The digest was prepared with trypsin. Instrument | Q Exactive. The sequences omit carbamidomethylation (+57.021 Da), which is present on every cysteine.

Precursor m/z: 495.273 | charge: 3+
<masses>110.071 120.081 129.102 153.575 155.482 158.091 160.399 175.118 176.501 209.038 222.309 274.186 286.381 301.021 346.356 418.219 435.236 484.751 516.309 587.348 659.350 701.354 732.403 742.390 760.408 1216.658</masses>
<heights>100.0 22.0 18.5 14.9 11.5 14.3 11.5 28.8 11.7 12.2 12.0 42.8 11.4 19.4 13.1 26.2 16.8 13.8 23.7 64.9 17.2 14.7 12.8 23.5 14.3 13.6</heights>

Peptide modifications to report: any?
No reportable modification.

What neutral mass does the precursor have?
1482.797 Da. Working: subtract the proton mass 1.00728 from the m/z, then multiply by 3.

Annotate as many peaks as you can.
110.071 [Imm-H], 587.348 [y5+], 274.186 [y2+], 175.118 [y1+], 418.219 [b3+], 516.309 [y4+], 742.390 [b6-H2O+], 120.081 [Imm-F], 659.350 [b5+], 760.408 [b6+], 158.091 [y1-NH3+], 484.751 [b8++]

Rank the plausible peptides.
RNFIQTHALEVR, 0.99

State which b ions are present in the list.
b3, b5, b6 and b8.